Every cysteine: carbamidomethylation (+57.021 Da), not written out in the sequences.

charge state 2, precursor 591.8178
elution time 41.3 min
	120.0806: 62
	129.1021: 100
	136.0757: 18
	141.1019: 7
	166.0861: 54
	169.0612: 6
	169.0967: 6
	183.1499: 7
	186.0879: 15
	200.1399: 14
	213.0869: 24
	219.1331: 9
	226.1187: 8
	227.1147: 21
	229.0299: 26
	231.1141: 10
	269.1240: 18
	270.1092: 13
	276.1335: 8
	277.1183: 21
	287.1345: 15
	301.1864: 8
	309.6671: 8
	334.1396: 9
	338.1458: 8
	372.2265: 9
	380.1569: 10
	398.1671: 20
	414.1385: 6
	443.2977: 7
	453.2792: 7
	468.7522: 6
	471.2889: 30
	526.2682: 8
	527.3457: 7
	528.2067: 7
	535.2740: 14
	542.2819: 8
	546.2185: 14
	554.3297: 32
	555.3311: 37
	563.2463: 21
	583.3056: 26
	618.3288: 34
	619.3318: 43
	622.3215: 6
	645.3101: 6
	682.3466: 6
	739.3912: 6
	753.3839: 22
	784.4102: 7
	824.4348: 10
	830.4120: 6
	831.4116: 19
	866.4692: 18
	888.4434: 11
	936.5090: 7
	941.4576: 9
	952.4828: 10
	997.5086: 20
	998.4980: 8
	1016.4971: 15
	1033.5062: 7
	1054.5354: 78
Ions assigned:
1054.5354 y10
583.3056 prec-NH3(2+)
753.3839 y7
997.5086 y9
866.4692 y8
136.0757 imm Y
219.1331 y2
526.2682 b10(2+)
784.4102 b8-NH3
169.0967 b2-NH3
682.3466 y6
Proposed sequence: KGMLARGSYSI 99%
Modified residues: none
Formula: C51H87N15O15S
Calculated mass: 1181.6227 Da
Precursor error: -1.4 ppm
Bond coverage: 7 of 10
Protein match: Rho GDP-dissociation inhibitor 1 (ARHGDIA, P52565)
Observed mass: 1181.621 Da
Order not fixed by the main ion series: R6-Y9
Likely co-fragmented peptide: KATAVM(ox)PDGQF [z=2] - y1 166.0861, b2 200.1399, b3 301.1864, b5 471.2889, y5 563.2463, b6 618.3288

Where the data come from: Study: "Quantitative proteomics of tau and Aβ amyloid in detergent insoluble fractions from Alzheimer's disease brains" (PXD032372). This sample is of Homo sapiens origin. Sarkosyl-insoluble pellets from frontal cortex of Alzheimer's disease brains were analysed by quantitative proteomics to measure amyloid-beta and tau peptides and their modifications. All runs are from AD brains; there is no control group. The sample: material: frontal cortex; clinical group: Alzheimer's disease. For digestion, Lys-N was used. Mass spectrometer Orbitrap Eclipse, fragmentation HCD.